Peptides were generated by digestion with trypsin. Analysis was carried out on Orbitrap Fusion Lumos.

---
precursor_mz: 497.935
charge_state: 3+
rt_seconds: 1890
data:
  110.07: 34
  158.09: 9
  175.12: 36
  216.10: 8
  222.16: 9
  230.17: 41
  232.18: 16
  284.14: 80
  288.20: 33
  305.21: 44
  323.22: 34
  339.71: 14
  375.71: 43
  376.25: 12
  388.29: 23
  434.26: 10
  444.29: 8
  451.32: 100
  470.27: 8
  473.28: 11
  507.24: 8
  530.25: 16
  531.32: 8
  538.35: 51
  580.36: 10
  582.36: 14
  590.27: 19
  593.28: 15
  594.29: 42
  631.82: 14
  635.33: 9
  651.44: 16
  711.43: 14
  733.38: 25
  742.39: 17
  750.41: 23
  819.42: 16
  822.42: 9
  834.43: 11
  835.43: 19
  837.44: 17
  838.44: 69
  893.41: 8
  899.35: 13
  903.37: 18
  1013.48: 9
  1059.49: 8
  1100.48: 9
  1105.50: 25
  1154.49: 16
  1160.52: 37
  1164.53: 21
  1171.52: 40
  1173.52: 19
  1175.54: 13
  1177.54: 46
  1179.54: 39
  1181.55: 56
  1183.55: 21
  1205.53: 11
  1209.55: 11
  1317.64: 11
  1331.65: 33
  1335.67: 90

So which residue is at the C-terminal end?
It is lysine (K).

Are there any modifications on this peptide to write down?
Yes, the peptide has a TMTpro tag on the N-terminus, carbamidomethylation on C5 and a TMTpro tag on K7.

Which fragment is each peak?
451.32 [y1+], 582.36 [y2+], 742.39 [y3+], 750.41 [b4+], 375.71 [b4++], 507.24 [y6-H2O++], 531.32 [b2-NH3+], 733.38 [b4-NH3+], 893.41 [b5-NH3+], 305.21 [intact tag]

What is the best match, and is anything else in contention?
[+304.2071]-RSSDC[+57.0215]MK[+304.2071]
Match confidence: 95%

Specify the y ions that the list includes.
y1, y2 and y3.

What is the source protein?
Neutral alpha-glucosidase AB (Ganab, Q8BHN3), residues 818 to 824.

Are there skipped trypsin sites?
Yes; the enzyme missed 1, after R1.

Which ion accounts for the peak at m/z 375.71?
m/z 375.71: b4++, the first 4 residues (RSSD), charge 2+.